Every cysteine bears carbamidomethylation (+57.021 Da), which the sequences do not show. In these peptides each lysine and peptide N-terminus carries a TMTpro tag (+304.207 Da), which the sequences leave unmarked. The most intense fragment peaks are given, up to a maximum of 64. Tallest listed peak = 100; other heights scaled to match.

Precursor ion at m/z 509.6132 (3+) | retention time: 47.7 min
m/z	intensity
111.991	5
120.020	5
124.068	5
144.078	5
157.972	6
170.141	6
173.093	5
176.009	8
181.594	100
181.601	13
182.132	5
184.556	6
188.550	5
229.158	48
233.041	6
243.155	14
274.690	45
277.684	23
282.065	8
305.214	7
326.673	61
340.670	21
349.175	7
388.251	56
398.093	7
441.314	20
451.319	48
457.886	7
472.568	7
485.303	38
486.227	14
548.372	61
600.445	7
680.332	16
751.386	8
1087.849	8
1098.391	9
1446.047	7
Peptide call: T[Phospho]PPPMAPK
Reliability: confident
Molecular formula: C54[13C]14H114N11[15N]4O19PS
Error: -3.1 ppm
Explained intensity: 31%
Cleavages seen: 4 of 7
Source protein: Synaptopodin 2-like protein (Synpo2l, Q8BWB1)
Location: 702-709
Species: Mus musculus
Residues whose order the peaks leave open: P4-A6
Fragment ions:
274.690,y2++
305.214,cleaved tag
451.319,y1+
485.303,b2-H3PO4+
486.227,b1+
548.372,y2+
680.332,b3+

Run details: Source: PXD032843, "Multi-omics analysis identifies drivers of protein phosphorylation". Sample origin: Mus musculus. Urea lysis, reduction/alkylation, Lys-C/trypsin digestion, TMT16plex (heart, kidney) or TMT11plex (liver) labelling with pooled reference channel, Fe-NTA phosphopeptide enrichment; nanoLC on Orbitrap Eclipse/Lumos, SPS-MS3, FAIMS. Conditions of this sample: strain: Collaborative Cross strains (mixed in multiplex); material: heart; treatment: fasted 6 hours; extract: Fe-NTA phosphopeptide enrichment; multiplexed samples: male and female mice of 58 Collaborative Cross strains plus pooled reference. Protease: trypsin. Fragment ions were generated by HCD.